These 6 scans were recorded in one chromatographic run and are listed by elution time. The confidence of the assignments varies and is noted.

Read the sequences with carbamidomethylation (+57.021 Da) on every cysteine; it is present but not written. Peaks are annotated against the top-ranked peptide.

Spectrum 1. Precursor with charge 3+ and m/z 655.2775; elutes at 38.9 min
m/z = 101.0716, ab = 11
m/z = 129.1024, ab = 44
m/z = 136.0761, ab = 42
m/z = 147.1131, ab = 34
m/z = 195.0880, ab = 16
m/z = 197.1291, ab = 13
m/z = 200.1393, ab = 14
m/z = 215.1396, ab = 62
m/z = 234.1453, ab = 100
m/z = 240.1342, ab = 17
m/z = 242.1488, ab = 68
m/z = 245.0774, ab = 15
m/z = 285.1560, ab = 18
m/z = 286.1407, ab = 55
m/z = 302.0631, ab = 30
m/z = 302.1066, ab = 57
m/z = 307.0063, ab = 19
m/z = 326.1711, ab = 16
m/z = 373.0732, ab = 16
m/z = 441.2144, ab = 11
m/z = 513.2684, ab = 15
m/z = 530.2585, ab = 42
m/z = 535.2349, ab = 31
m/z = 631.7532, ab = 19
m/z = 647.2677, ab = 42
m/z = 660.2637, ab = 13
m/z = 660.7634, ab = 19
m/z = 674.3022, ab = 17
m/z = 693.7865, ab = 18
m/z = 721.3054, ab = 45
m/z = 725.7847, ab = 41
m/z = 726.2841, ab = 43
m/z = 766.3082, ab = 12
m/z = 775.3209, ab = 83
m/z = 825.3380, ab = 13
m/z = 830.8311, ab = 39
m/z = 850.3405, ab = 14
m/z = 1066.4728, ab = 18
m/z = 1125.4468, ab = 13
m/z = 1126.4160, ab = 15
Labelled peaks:
y1+ +K	147.11
y2+ +S	234.15
y5+ +GED	535.23
y7+ +GE	721.31
y8+ +E	850.34
y10+ +M(+15.99)Q	1125.45
y11++ +H	631.75
y12++ +G	660.26
y13++ +M	725.78
y14++ +V	775.32
b3+ +GDL	286.14
b5+ +QV	513.27
y1-H2O+	129.10
y13-CH4SO++	693.79
y14-H2O++	766.31
y15-NH3++	830.83
internal-GH	195.09
internal-LQ	242.15
internal-ED	245.08
imm(Q)	101.07
y12++ iso1	660.76
y13++ iso1	726.28
Best hit: GDLQVMGHM(+15.99)QEGEGEDSK with an M+1 precursor (almost certain)
PTMs: oxidation on M9
Calculated monoisotopic mass: 1961.8095 Da
Share of listed intensity explained: 62%
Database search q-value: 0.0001
Protein: Factor of DNA methylation 4 (FDM4, Q9LMH6)

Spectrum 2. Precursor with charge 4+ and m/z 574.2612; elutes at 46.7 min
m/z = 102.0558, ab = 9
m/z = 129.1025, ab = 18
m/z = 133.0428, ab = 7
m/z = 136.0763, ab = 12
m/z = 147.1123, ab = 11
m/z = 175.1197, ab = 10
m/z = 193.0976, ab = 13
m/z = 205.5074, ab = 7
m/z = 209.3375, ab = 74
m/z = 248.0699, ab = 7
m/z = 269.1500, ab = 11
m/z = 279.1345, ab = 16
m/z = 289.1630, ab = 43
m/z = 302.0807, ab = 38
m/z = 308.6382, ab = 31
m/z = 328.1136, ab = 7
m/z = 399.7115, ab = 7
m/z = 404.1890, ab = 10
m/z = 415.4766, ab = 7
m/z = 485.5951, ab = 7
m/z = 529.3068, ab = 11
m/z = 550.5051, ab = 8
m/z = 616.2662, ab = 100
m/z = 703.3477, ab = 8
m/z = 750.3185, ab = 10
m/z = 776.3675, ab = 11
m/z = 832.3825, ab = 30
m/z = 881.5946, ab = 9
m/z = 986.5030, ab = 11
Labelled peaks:
y1+ +R	175.12
y2+ +N	289.16
y3+ +D	404.19
y5+ +PD	616.27
y5++	308.64
b7+	776.37
b9+ +PI	986.50
y13-H2O++	750.32
internal-SC	248.07
internal-PDD	328.11
imm(E)	102.06
imm(C(cam))	133.04
Best hit: ATLHHTDPISCEDSLPDDNR with an M+1 precursor (highly likely)
PTMs: only the fixed ones
Calculated monoisotopic mass: 2292.0077 Da
Share of listed intensity explained: 47%
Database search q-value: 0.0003

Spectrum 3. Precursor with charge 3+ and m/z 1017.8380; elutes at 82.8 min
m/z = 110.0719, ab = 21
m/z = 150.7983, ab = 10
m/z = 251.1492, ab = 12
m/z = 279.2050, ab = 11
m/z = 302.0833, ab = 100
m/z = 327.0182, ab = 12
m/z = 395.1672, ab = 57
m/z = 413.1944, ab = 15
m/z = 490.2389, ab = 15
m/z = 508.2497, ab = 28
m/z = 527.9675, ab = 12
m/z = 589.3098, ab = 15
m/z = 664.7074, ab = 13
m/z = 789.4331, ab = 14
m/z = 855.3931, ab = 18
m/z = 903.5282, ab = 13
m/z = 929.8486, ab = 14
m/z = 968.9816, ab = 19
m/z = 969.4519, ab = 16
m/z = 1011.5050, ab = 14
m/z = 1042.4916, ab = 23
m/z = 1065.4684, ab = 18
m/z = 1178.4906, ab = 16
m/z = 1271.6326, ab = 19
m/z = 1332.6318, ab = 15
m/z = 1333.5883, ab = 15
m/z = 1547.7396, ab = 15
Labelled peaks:
y7+	855.39
y12+	1332.63
y23++	1271.63
b3+ +EQH	395.17
b4+ +L	508.25
b4-H2O+	490.24
b5-H2O+	589.31
b7-H2O+	789.43
p-NH3+++	1011.51
imm(H)	110.07
Best hit: EQHLVLSIPEHGYTIGYASVSDYNTQK with an M+2 precursor (about even)

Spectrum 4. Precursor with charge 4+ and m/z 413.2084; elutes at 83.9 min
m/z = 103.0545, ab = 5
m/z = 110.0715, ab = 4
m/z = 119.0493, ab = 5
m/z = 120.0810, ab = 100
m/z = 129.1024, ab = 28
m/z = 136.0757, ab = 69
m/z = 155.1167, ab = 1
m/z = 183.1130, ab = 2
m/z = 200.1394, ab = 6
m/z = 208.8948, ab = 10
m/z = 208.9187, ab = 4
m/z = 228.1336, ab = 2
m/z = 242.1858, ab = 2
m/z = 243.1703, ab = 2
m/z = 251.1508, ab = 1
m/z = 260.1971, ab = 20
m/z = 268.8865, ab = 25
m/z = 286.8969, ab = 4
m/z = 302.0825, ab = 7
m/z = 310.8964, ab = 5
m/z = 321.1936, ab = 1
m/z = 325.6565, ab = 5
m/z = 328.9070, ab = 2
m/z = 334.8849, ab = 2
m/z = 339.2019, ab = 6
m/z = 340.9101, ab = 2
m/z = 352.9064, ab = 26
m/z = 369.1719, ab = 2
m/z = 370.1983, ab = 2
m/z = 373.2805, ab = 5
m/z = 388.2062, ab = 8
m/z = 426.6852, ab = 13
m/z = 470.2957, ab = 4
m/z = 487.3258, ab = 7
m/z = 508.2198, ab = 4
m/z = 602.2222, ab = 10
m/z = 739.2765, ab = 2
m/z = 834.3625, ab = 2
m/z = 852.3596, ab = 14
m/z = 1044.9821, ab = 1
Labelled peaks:
y2+ +KI	260.20
y3+ +I	373.28
y4+ +N	487.33
b2+ +LH	251.15
b3+ +H	388.21
b5++ +FD	325.66
b6++ +S	369.17
b7+ +D	852.36
b7++	426.69
b8++ +Y	508.22
y2-H2O+	242.19
y2-NH3+	243.17
y4-NH3+	470.30
b3-H2O+	370.20
b7-H2O+	834.36
internal-NI-CO	200.14
internal-NI	228.13
imm(H)	110.07
imm(F)	120.08
imm(Y)	136.08
Best hit: LHHFDSDYFNIKI with an M+1 precursor (almost certain)
PTMs: none
Calculated monoisotopic mass: 1647.8045 Da
Share of listed intensity explained: 65%
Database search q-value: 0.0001
Protein: Eukaryotic translation initiation factor 3 subunit I (TIF3I1, Q38884)

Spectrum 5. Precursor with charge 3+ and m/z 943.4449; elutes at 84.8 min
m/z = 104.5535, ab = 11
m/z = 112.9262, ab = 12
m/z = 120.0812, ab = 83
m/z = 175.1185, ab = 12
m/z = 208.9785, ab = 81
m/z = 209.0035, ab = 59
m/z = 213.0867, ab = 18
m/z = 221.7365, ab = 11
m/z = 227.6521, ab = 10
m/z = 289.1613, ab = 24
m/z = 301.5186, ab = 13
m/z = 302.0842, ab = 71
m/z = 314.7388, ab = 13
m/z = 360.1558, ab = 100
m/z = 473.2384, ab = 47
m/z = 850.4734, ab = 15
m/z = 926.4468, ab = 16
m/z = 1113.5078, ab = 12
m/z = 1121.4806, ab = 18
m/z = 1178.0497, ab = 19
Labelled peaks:
y1+ +R	175.12
y2+ +N	289.16
y15++	926.45
y19++	1178.05
b2+ +DP	213.09
b3+ +F	360.16
b4+ +L	473.24
imm(F)	120.08
Best hit: DPFLIETCPHVYFVGNQDKYDNR with an M+1 precursor (highly likely)
PTMs: only the fixed ones
Calculated monoisotopic mass: 2826.3072 Da
Share of listed intensity explained: 49%
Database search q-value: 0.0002

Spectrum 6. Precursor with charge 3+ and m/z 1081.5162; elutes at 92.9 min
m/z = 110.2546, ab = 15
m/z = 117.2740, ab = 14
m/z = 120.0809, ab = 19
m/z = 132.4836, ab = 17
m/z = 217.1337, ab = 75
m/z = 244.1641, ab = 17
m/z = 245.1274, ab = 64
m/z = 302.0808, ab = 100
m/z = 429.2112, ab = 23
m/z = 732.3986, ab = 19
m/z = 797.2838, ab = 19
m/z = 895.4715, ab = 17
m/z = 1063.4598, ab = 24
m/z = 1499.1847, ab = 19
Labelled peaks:
y2+ +PK	244.16
y29++	1499.18
b2+ +FP	245.13
b4+ +PS	429.21
a2+	217.13
imm(F)	120.08
Best hit: FPPSPDAVGGMDVHLETVVTEDTDSNSSLPK with an M+1 precursor (about even)

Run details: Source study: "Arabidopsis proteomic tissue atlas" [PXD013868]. This one is from Arabidopsis thaliana. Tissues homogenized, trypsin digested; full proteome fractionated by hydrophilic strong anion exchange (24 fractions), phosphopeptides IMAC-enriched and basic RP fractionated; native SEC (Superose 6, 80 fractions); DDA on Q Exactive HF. Enzyme used for proteolysis: trypsin. MS instrument: Q Exactive HF | fragmentation: HCD.